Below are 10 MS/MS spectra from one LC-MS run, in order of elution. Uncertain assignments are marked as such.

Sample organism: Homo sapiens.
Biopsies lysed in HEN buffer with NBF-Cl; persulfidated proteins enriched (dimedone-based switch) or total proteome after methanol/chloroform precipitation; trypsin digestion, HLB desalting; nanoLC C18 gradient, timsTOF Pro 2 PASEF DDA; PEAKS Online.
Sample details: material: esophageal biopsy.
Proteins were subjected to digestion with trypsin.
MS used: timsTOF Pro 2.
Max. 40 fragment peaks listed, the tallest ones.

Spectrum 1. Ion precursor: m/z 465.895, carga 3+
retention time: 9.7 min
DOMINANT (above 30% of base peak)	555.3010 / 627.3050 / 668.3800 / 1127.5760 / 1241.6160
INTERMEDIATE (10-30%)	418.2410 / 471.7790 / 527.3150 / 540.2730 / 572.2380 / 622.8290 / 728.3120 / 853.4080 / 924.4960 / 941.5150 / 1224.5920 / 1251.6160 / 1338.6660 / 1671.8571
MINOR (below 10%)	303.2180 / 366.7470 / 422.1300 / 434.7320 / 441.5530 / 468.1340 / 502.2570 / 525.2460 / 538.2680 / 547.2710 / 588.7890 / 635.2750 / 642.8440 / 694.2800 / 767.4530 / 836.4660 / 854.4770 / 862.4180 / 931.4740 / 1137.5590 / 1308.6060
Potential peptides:
* GPNGESSVIHDRK 0.90
Molecular formula: C57H94N20O21; Theoretical neutral mass: 1394.6902 Da; Measured neutral mass: 1394.663 Da
Fragment annotation:
y2: 303.2180
y3: 418.2410
y4-NH3: 538.2680
y4: 555.3010
y5: 668.3800
b8: 728.3120
y6: 767.4530
y7-H2O: 836.4660
y7: 854.4770
y8-NH3: 924.4960
y8: 941.5150
y10: 1127.5760
y11-NH3: 1224.5920
y11: 1241.6160
y12: 1338.6660

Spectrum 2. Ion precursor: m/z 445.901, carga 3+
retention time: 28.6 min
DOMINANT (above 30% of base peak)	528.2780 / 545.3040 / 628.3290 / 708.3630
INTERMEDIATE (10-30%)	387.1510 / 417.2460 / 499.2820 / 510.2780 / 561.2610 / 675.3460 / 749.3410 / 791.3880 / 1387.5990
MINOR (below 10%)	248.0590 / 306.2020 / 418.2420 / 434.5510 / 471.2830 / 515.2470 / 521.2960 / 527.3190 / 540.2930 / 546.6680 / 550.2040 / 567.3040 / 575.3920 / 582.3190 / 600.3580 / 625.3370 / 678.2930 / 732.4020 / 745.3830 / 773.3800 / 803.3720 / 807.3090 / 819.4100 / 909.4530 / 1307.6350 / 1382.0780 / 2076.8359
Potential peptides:
* LKGEAEYQEIR 0.90
Molecular formula: C58H94N16O20; Theoretical neutral mass: 1334.6830 Da; Measured neutral mass: 1334.681 Da
Fragment annotation:
GEAE internal: 387.1510
y3: 417.2460
b5: 499.2820
y4-NH3: 528.2780
y4: 545.3040
b6: 628.3290
y5: 708.3630
b7-H2O: 773.3800
b7: 791.3880
y6-H2O: 819.4100

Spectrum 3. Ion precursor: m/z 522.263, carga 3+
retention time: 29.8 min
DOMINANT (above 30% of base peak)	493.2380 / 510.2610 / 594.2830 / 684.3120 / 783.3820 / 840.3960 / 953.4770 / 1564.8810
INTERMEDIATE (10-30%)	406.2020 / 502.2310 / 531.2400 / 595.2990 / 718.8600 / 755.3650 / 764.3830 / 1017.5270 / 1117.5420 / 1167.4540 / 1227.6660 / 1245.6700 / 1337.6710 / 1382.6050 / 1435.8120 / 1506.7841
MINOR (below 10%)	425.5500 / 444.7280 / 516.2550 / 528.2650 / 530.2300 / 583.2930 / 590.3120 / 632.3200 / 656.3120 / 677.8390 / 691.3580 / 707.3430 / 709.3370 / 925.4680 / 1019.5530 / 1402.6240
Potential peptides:
* EPSPHPGVGLTSGSSR 0.90
Molecular formula: C65H105N21O24; Theoretical neutral mass: 1563.7641 Da; Measured neutral mass: 1563.767 Da
Fragment annotation:
y4: 406.2020
y5: 493.2380
prec-H2O 3+: 516.2550
b5-H2O: 530.2300
y6: 594.2830
b7-H2O: 684.3120
y8: 764.3830
b8-H2O: 783.3820
b9-H2O: 840.3960
b10-H2O: 953.4770
y11: 1017.5270

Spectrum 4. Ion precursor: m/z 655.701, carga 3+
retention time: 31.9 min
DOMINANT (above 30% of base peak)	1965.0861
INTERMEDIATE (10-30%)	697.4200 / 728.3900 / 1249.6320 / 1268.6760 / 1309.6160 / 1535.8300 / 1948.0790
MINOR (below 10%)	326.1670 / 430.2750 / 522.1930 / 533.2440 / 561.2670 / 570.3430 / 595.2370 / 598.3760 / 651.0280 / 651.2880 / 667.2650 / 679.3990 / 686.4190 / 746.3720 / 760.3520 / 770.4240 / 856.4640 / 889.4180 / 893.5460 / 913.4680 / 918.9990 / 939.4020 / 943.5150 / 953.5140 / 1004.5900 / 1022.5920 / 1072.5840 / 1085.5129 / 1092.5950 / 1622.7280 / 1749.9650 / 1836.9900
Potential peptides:
* KSLTPAVPVESKPDKPSGK 0.90
Molecular formula: C87H149N23O28; Theoretical neutral mass: 1964.0942 Da; Measured neutral mass: 1964.081 Da
Fragment annotation:
PVE internal: 326.1670
b7-H2O: 679.3990
b7: 697.4200
y7: 728.3900
b9: 893.5460
y18 2+: 918.9990
y9: 943.5150
b10: 1022.5920
b11-NH3: 1092.5950
y12: 1268.6760
y15: 1535.8300
y17: 1749.9650
y18: 1836.9900
prec: 1965.0861

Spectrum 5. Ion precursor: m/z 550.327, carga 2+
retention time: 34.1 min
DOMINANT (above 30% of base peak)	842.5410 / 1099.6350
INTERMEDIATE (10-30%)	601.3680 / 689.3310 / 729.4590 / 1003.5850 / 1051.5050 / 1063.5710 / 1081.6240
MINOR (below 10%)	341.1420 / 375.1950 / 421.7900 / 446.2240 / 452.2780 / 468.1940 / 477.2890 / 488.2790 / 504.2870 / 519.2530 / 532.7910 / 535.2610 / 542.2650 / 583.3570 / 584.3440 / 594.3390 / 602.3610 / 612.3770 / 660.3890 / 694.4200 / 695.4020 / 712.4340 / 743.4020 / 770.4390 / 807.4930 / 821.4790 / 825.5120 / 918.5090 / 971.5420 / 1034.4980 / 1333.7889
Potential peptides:
* EQIKLLNNK 0.99
Molecular formula: C48H86N14O15; Theoretical neutral mass: 1098.6397 Da; Measured neutral mass: 1098.639 Da
Fragment annotation:
y3: 375.1950
y8-NH3 2+: 477.2890
y4: 488.2790
y5-NH3: 584.3440
y5: 601.3680
b5: 612.3770
y6-NH3: 712.4340
y6: 729.4590
b7-H2O: 821.4790
y7-NH3: 825.5120
y7: 842.5410
prec: 1099.6350

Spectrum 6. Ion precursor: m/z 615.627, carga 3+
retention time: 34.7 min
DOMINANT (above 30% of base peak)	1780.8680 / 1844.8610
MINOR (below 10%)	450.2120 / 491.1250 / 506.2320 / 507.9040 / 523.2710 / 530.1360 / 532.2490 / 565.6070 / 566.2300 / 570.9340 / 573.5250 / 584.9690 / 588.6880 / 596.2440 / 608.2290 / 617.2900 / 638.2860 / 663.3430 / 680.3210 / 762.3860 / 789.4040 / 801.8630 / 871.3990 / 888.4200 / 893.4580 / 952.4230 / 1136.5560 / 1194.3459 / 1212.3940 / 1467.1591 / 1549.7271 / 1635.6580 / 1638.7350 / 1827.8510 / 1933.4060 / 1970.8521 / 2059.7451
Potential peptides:
* RYEM[Oxidation]LQDNVEGYRR 0.60
* something else 0.40
Measured neutral mass: 1843.859 Da
Fragment annotation:
b4-CH4SO: 532.2490
b4: 596.2440
y6-NH3: 762.3860
b7-CH4SO: 888.4200
y7: 893.4580
b7: 952.4230
y9: 1136.5560
prec: 1844.8610

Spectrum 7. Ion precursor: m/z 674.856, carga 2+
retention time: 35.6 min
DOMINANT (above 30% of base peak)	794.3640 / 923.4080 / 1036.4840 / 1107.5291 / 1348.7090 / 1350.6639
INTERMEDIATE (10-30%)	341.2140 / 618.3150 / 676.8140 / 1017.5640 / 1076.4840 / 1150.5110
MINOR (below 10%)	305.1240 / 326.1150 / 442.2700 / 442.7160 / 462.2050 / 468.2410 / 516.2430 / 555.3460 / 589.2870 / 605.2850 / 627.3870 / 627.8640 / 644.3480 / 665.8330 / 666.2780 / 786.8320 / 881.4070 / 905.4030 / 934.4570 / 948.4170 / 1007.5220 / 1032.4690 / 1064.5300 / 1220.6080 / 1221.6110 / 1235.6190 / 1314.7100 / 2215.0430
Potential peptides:
* LKAIEPNDYTGK 0.99
Molecular formula: C60H97N15O20; Theoretical neutral mass: 1347.7034 Da; Measured neutral mass: 1347.697 Da
Fragment annotation:
y8 2+: 462.2050
y4: 468.2410
b5: 555.3460
y11 2+: 618.3150
y7: 794.3640
y8-H2O: 905.4030
y8: 923.4080
y9: 1036.4840
y10: 1107.5291
y11: 1235.6190
prec: 1348.7090

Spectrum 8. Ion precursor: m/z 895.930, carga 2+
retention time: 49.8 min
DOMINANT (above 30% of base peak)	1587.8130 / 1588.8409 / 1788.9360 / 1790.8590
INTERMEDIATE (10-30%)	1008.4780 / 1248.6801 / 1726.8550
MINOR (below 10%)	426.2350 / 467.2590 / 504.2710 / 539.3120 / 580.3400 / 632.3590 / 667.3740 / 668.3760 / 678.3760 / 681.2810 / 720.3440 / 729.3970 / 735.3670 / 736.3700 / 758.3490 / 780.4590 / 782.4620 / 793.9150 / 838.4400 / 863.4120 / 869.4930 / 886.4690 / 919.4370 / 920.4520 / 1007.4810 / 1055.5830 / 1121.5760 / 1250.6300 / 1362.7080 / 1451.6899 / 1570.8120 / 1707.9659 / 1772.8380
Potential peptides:
* FKM[Oxidation]EESYDLKDTLR 0.60
* something else 0.40
Measured neutral mass: 1789.845 Da
Fragment annotation:
y4: 504.2710
b5: 681.2810
y12 2+: 758.3490
prec: 1790.8590

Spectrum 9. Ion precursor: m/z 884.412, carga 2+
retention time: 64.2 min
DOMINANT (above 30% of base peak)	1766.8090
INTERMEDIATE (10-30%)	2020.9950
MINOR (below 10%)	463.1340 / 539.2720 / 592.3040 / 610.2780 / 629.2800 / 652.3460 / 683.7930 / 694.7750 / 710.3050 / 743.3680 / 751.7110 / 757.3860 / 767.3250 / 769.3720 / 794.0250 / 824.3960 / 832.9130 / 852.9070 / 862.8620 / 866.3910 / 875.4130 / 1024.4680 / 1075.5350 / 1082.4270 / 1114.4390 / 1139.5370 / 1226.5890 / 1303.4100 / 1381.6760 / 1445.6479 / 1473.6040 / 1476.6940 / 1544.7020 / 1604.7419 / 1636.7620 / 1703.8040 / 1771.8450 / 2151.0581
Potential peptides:
* YKSYSPYDM[Oxidation]LESIR 0.90
Molecular formula: C79H118N18O26S; Theoretical neutral mass: 1766.8185 Da; Measured neutral mass: 1766.809 Da
Fragment annotation:
prec-H2O 2+: 875.4130
y8-H2O: 1024.4680
y9-CH4SO: 1075.5350
y9: 1139.5370
y10: 1226.5890
y12: 1476.6940
y13: 1604.7419

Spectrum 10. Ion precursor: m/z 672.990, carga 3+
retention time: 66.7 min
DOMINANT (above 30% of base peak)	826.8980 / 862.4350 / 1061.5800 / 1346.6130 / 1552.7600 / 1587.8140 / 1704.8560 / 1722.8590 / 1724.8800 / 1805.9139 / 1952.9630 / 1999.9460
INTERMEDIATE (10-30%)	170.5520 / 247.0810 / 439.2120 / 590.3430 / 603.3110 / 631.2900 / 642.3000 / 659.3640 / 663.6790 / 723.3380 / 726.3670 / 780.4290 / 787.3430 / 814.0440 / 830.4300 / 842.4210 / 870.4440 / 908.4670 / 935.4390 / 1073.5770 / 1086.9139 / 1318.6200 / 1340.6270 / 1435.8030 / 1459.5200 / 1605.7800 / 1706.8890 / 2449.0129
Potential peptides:
* FM[Oxidation]ATNDLM[Oxidation]TELQKDSIK 0.90
Molecular formula: C85H141N21O31S2; Theoretical neutral mass: 2015.9544 Da; Measured neutral mass: 2015.948 Da
Fragment annotation:
y5: 590.3430
y16 2+: 935.4390
y9: 1061.5800
y14-CH4SO: 1587.8140
y15-H2O: 1704.8560
y15: 1722.8590